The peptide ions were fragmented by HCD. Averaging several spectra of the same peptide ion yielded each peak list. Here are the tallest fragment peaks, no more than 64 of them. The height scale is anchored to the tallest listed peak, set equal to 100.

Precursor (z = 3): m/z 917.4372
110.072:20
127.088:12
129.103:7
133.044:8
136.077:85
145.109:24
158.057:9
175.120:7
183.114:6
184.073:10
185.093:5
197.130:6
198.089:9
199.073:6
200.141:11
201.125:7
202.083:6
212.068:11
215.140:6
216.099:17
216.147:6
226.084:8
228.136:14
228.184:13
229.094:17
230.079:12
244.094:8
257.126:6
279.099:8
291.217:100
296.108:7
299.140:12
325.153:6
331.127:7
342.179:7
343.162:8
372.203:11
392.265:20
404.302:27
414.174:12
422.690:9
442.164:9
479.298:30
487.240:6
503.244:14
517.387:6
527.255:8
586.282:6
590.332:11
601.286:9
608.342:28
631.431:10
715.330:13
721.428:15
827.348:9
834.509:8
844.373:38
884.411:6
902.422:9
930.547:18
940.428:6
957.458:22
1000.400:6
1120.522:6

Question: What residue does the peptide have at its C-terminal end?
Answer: Lysine (K)

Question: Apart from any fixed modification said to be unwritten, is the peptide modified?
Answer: Yes, this peptide carries an iTRAQ 4-plex tag on the N-terminus, carbamidomethylation on C12 and an iTRAQ 4-plex tag on K20.

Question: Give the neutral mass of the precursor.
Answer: Taking the proton mass 1.00728 off the m/z and then multiplying by 3 gives 2749.290 Da.

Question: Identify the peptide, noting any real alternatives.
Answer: [iTRAQ4plex]-NNNNNEIYYDVC[Carbamidomethyl]YPSDNLLK[iTRAQ4plex], probability 99%

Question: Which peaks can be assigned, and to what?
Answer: 291.217 = y1; 404.302 = y2; 517.387 = y3; 631.431 = y4; 930.547 = y7; 487.240 = b3; 601.286 = b4; 715.330 = b5; 844.373 = b6; 957.458 = b7; 1120.522 = b8; 827.348 = b6-NH3; 940.428 = b7-NH3; 185.093 = int PS; 200.141 = int NL-CO; 202.083 = int DN-CO; 216.099 = int NE-CO; 226.084 = int NE-H2O; 228.136 = int NL; 229.094 = int NN; 230.079 = int DN; 244.094 = int NE; 279.099 = int YD; 343.162 = int DNL; 442.164 = int YYD; 527.255 = int PSDNL; 133.044 = C(cam) immonium; 136.077 = Y immonium; 145.109 = tag ion

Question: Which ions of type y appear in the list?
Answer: y1, y2, y3, y4 and y7.

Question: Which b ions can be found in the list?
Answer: b3, b4, b5, b6, b7 and b8.

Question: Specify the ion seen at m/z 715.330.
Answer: m/z 715.330 is labelled b5, which refers to the first 5 residues (NNNNN), charge 1+.